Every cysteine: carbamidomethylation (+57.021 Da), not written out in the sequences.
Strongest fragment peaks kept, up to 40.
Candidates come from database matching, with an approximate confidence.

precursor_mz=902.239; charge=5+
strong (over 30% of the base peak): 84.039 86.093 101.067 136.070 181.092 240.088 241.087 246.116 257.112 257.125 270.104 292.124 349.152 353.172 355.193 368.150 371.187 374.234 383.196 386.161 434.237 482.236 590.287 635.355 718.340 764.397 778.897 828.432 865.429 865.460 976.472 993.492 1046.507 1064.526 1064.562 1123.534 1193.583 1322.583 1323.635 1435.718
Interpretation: YQGLQQQEAKPDGLVTDSSAELQSLEQQLEEAQTENFNIK (confidence 0.90)
Molecular formula: C192H304N52O73
Calculated monoisotopic mass: 4506.1674 Da
Species: Homo sapiens
What each peak is: 257.125 = int(QQ) | 292.124 = b2 | 349.152 = b3 | 374.234 = y3 | 383.196 = int(PDGL) | 590.287 = b5 | 635.355 = y5 | 718.340 = b6 | 764.397 = y6 | 778.897 = b14++ | 828.432 = b15++ | 865.429 = y7 | 976.472 = y8-NH3 | 993.492 = y8 | 1046.507 = b9 | 1064.526 = y9 | 1123.534 = b21++ | 1193.583 = y10 | 1435.718 = y12

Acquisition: Source organism: Homo sapiens. Digest: trypsin. Data were collected on TripleTOF 5600.